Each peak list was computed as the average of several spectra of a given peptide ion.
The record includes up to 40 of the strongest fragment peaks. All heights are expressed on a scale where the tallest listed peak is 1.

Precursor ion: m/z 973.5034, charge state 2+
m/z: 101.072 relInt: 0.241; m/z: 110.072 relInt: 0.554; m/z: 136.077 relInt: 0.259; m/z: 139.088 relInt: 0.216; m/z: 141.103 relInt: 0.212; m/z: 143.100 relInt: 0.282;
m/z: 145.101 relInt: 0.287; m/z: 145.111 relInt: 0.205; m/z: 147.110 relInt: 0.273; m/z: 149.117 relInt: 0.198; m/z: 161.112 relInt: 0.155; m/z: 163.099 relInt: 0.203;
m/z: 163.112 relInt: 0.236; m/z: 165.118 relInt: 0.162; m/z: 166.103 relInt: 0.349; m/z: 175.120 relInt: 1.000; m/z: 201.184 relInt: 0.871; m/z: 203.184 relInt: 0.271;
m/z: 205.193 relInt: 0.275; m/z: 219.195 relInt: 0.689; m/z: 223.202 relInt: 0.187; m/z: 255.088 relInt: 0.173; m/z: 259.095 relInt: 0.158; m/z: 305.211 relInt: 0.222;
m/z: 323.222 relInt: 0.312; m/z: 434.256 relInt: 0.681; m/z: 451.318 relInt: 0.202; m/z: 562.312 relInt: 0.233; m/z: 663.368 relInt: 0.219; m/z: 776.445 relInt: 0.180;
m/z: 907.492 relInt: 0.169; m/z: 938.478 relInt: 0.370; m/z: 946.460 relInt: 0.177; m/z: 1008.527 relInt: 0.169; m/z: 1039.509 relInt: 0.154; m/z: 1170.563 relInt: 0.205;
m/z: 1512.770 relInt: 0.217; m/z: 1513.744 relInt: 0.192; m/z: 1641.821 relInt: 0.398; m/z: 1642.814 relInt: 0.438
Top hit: [iTRAQ8plex]-EQTLMTPYLQFDR
Match probability: 99%
Elemental formula: C80[13C]7H136N21[15N]O26S; Intensity explained: 36%; Bonds covered: 7 of 12; Protein: Pantothenate kinase (coaA, P0A6I3); Location: 5-17; Species: Escherichia coli; Order taken from the database: P7-D12
Marked peaks:
m/z: 101.072 relInt: 0.241 ion: immonium Q; m/z: 110.072 relInt: 0.554 ion: unknown; m/z: 136.077 relInt: 0.259 ion: immonium Y; m/z: 139.088 relInt: 0.216 ion: unknown; m/z: 141.103 relInt: 0.212 ion: unknown; m/z: 143.100 relInt: 0.282 ion: unknown;
m/z: 145.101 relInt: 0.287 ion: unknown; m/z: 145.111 relInt: 0.205 ion: unknown; m/z: 147.110 relInt: 0.273 ion: unknown; m/z: 149.117 relInt: 0.198 ion: unknown; m/z: 161.112 relInt: 0.155 ion: unknown; m/z: 163.099 relInt: 0.203 ion: unknown;
m/z: 163.112 relInt: 0.236 ion: unknown; m/z: 165.118 relInt: 0.162 ion: unknown; m/z: 166.103 relInt: 0.349 ion: unknown; m/z: 175.120 relInt: 1.000 ion: y1; m/z: 201.184 relInt: 0.871 ion: unknown; m/z: 203.184 relInt: 0.271 ion: unknown;
m/z: 205.193 relInt: 0.275 ion: unknown; m/z: 219.195 relInt: 0.689 ion: unknown; m/z: 223.202 relInt: 0.187 ion: unknown; m/z: 255.088 relInt: 0.173 ion: unknown; m/z: 259.095 relInt: 0.158 ion: unknown; m/z: 305.211 relInt: 0.222 ion: whole tag;
m/z: 323.222 relInt: 0.312 ion: unknown; m/z: 434.256 relInt: 0.681 ion: b1; m/z: 451.318 relInt: 0.202 ion: unknown; m/z: 562.312 relInt: 0.233 ion: b2; m/z: 663.368 relInt: 0.219 ion: b3; m/z: 776.445 relInt: 0.180 ion: b4;
m/z: 907.492 relInt: 0.169 ion: b5; m/z: 938.478 relInt: 0.370 ion: y7; m/z: 946.460 relInt: 0.177 ion: unknown; m/z: 1008.527 relInt: 0.169 ion: b6; m/z: 1039.509 relInt: 0.154 ion: y8; m/z: 1170.563 relInt: 0.205 ion: y9;
m/z: 1512.770 relInt: 0.217 ion: y12; m/z: 1513.744 relInt: 0.192 ion: unknown; m/z: 1641.821 relInt: 0.398 ion: unknown; m/z: 1642.814 relInt: 0.438 ion: unknown

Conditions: The sample was obtained from Escherichia coli. The fragments were produced by HCD.